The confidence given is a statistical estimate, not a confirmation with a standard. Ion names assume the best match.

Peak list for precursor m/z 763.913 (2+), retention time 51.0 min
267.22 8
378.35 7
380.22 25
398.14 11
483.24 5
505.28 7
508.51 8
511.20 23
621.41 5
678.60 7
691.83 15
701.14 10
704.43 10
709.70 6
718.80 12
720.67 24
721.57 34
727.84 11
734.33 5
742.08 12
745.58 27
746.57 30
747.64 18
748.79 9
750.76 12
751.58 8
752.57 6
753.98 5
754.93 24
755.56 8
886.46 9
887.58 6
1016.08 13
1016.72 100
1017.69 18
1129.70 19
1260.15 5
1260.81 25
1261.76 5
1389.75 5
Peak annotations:
508.51 y4
621.41 y5 +I
734.33 y6 +L
1016.72 y9 +PAN
1129.70 y10 +L
1260.81 y11 +M
1389.75 y12 +E
267.22 b2 +HE
398.14 b3 +M
511.20 b4 +L
483.24 a4
380.22 y3 or b3-H2O
754.93 parent-H2O 2+
1017.69 y9 M+1
1261.76 y11 M+1
Best hit: HEMLPANLIQAQR(+6.02), secure, 99%
Chemical formula: C59[13C]6H109N21O19S
Theoretical neutral mass: 1525.8131 Da
Matched intensity: 48%
Bond coverage: 7 of 12
Organism: Mus musculus
Order not shown by the fragments: P5-N7, Q10-R13

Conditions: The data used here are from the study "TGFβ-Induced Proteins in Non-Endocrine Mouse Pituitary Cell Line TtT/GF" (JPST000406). The biological material was derived from Mus musculus. Sample details: strain: TtT/GF; material: cultured cells; silac mix: vehicle (light) and SB431542 TGFβ receptor I inhibitor (heavy); fraction: fraction 12. The digestion used trypsin. The instrument used was LTQ Orbitrap. Fragments were measured at unit resolution, so match them within 0.5 m/z.